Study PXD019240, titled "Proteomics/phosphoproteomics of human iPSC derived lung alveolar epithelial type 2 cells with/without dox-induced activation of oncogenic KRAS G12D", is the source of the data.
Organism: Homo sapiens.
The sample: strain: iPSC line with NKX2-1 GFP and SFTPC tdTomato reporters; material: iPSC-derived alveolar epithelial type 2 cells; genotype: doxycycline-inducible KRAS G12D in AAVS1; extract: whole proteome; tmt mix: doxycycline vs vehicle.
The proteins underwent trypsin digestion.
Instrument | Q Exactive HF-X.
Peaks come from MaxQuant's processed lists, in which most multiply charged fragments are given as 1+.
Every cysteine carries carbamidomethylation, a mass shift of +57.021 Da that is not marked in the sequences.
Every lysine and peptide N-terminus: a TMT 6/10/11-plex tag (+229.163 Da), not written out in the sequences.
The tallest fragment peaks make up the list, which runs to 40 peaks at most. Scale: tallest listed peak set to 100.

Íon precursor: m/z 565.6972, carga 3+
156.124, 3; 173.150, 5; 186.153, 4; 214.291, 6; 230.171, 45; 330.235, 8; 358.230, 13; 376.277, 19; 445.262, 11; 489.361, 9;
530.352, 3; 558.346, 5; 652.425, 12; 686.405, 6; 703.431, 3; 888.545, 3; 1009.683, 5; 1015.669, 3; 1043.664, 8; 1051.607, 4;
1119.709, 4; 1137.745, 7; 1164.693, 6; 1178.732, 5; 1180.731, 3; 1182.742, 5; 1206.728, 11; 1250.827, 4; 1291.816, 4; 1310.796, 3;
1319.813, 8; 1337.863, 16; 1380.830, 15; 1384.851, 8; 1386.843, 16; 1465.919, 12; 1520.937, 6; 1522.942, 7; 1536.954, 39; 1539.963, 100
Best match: QSIQKYIK
Probability: 0.99
Alternatives: none
Theoretical neutral mass: 1694.0699 Da
Bond coverage: 7 of 7
Protein: Histone H1.0 (H1-0, P07305)
Taxon: Homo sapiens
Precursor neutral mass: 1694.070 Da
Stretches of unproven order: none
Fragment annotation:
| m/z | ion |
|---|---|
| 376.277 | y1 |
| 489.361 | y2 |
| 652.425 | y3 |
| 1009.683 | y4 |
| 1137.745 | y5 |
| 1250.827 | y6 |
| 1337.863 | y7 |
| 358.230 | b1 |
| 445.262 | b2 |
| 558.346 | b3 |
| 686.405 | b4 |
| 1043.664 | b5 |
| 1206.728 | b6 |
| 1319.813 | b7 |
| 330.235 | a1 |
| 530.352 | a3 |
| 1015.669 | a5 |
| 1178.732 | a6 |
| 1291.816 | a7 |
| 230.171 | tag ion |